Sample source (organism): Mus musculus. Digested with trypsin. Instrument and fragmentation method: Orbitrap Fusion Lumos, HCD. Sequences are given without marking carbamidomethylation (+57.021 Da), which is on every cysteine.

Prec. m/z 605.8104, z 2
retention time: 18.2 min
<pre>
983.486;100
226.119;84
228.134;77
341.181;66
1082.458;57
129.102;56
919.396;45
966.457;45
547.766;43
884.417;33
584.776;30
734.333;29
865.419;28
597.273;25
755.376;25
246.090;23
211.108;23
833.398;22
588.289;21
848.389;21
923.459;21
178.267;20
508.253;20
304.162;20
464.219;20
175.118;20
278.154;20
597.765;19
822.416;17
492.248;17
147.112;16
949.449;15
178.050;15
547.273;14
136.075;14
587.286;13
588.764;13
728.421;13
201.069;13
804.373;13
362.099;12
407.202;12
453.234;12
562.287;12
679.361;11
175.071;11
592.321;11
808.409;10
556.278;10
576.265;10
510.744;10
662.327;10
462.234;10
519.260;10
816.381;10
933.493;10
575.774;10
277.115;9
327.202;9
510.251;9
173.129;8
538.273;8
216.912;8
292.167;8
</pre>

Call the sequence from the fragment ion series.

With m/z 605.8104 and charge 2+, the precursor has a neutral mass of 1209.606 Da.

We read the y series from the C-terminus, starting from water plus a proton (19.018):
y1 147.112: +128.094 = K
y2 278.154: +131.042 = M
y3 407.202: +129.048 = E
y4 464.219: +57.017 = G
y6 755.376: +291.157 = a gap that may be K + Y (this step gives no order)
y7 884.417: +129.041 = E
y8 983.486: +99.069 = V
Spacing between the final y ion and MH+: 227.13 = a gap that may be A + R, or L/I + N, or Q + V (this step gives no order)

The b series goes from the N-terminus, and its starting value is a proton (1.007):
b2 228.134: +227.127 = a gap that may be A + R, or L/I + N, or Q + V (this step gives no order)
b3 327.202: +99.068 = V

Partial sequence: (227.127 Da)VE(291.157 Da)GEMK.

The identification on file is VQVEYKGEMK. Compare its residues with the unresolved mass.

227.127 = VQ (calculated 227.127)
291.157 = YK (calculated 291.158)
Total: 1209.606 Da calculated, 1209.606 Da from the precursor.

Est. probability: 0.99
Ion assignments:
y8	983.486
b2	228.134
y1-H2O	129.102
y8-NH3	966.457
y9-NH3++	547.766
y7	884.417
y6	755.376
b2-NH3	211.108
y4	464.219
y2	278.154
y8++	492.248
y1	147.112
y9-H2O++	547.273
imm(Y)	136.075
y3	407.202
y9++	556.278
b3	327.202